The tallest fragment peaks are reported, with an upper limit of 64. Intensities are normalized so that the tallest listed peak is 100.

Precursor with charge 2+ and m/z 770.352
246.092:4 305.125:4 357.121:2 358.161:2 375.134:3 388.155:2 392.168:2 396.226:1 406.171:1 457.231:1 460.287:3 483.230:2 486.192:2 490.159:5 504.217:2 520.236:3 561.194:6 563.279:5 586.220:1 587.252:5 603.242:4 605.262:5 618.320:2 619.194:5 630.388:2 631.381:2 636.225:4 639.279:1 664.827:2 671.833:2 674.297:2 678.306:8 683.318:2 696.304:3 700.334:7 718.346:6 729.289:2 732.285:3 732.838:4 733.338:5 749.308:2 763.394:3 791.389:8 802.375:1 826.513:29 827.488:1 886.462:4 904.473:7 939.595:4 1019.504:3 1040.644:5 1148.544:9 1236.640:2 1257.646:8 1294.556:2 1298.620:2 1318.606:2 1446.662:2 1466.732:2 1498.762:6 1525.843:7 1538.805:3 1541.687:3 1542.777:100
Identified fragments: 636.225: y(6) | 749.308: y(7) | 563.279: b(5) | 678.306: b(6) | 791.389: b(7) | 904.473: b(8) | 1019.504: b(9) | 1148.544: b(10) | 375.134: y(4)-NH3 | 619.194: y(6)-NH3 | 732.285: y(7)-NH3 | 886.462: b(8)-H2O | 1446.662: b(13)-H2O | 763.394: a(7)
Proposed peptide: VATYQDLIDEMNAG
Est. probability: 0.90
Modifications: none
Chemical formula: C65H102N16O25S
Monoisotopic mass: 1538.6923 Da
Intensity explained: 20%
Cleavages seen: 6 of 13
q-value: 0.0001
Residues the ladder does not order: V1-Q5, M11-G14

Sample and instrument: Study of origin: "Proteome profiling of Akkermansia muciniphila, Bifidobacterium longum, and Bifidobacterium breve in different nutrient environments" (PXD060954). The sample analysed here came from Akkermansia muciniphila ATCC BAA-835. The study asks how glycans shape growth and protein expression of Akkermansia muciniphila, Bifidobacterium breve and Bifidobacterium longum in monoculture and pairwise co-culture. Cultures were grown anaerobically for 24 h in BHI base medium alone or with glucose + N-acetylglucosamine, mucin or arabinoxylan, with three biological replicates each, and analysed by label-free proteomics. Recorded for this sample: strain: ATCC BAA-835; treatment: monoculture; medium: BHI base medium; material: cell pellet; time: 24 h. Proteolytic enzyme: trypsin. Measured on timsTOF Pro.